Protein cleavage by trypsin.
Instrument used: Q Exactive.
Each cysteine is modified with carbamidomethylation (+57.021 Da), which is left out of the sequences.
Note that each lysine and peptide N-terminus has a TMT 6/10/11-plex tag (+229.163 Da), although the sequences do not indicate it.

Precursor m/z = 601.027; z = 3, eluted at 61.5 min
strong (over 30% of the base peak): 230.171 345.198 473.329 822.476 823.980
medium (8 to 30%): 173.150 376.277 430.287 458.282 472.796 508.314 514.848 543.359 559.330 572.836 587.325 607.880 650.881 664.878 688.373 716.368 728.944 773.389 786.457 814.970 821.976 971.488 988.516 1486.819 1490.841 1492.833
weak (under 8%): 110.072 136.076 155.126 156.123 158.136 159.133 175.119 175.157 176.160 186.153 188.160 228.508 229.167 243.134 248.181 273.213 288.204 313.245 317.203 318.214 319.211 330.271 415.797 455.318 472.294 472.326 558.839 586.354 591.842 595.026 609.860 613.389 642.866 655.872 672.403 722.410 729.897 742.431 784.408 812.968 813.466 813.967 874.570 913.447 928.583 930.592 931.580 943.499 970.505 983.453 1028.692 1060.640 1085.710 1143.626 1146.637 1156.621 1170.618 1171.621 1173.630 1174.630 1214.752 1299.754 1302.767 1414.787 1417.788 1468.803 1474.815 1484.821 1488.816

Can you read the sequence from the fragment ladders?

A neutral mass of 1800.059 Da follows from the precursor at m/z 601.027 with charge 3+.

The y ions, taken from the C-terminus, build up from water plus a proton (19.018):
y1 376.277: +357.259 = K(+229.16)
y2 473.329: +97.052 = P
y? 1028.692: +555.363 = unidentified residues
y? 1085.710: +57.018 = G
y? 1214.752: +129.042 = E
Gap between the last y ion and the whole peptide (MH+): 586.31 = unidentified residues

The b series is read from the N-terminus and starts from a proton (1.007):
b1 345.198: +344.191 = D with the terminal +229.16
b2 458.282: +113.084 = L/I
b3 587.325: +129.043 = E
b4 716.368: +129.043 = E
b5 773.389: +57.021 = G
b7 971.488: +198.099 = a gap (could be P + T, in either order)
Remainder from the last b ion to MH+ minus water: 811.57 = unidentified residues

Given the precursor mass, the b ion at 971.488 and the y ion at 473.329 break bonds that are 357.26 apart: K(+229.16)

Together the steps give DLEEG{198.099}KPK, with each open stretch written as its mass. L is written for L/I.

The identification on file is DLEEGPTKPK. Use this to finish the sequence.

Gap 198.099 -> PT (198.100)
Peptide mass: 1800.060 Da (calculated).

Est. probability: 99%
Annotated peaks:
intact tag	230.171
y2	473.329
b1	345.198
b3	587.325
b4	716.368
y6^2	543.359
b8^2	664.878
b5	773.389
y1	376.277
b2	458.282
y9^2	728.944
y7^2	607.880
y5^2	514.848
a4	688.373
b7	971.488
a3	559.330
a2	430.287
y8^2	672.403
p-H2O^3	595.026
internal GPTK	613.389
y3^2	415.797
y6	1085.710
y5	1028.692
b8-H2O^2	655.872
a7	943.499
y7	1214.752
y2-H2O	455.318
a1	317.203